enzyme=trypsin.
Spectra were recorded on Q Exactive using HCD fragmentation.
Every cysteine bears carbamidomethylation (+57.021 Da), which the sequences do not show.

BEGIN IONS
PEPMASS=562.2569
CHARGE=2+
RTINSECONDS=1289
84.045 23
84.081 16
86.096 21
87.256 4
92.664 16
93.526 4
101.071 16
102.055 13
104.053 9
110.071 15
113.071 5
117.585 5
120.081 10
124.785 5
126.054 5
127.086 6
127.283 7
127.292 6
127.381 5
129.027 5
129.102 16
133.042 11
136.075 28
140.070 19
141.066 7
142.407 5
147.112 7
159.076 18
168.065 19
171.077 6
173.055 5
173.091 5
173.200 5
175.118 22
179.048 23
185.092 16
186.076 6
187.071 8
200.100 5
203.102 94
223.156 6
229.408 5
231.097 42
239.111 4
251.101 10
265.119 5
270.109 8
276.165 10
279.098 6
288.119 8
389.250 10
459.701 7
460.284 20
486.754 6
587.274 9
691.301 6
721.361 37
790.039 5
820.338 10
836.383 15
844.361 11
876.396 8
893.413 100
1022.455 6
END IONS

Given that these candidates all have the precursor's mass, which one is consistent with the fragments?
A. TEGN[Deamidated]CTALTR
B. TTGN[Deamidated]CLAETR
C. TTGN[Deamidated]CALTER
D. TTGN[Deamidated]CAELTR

Result: A, TEGN[Deamidated]CTALTR. A count of matched b and y ions gives 10 for A, 4 for B, 4 for C and 5 for D.

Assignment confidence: 99%
Fragment assignments: 84.045 immonium E-H2O | 86.096 immonium L/I | 102.055 immonium E | 133.042 immonium C(cam) | 159.076 int(EG-CO) | 173.055 int(GN[Deamidated]) | 173.091 int(TA) | 175.118 y1 | 187.071 int(EG) | 203.102 a2 | 231.097 b2 | 270.109 b3-H2O | 276.165 y2 | 288.119 b3 | 389.250 y3 | 460.284 y4 | 721.361 y6 | 836.383 y7 | 876.396 y8-NH3 | 893.413 y8 | 1022.455 y9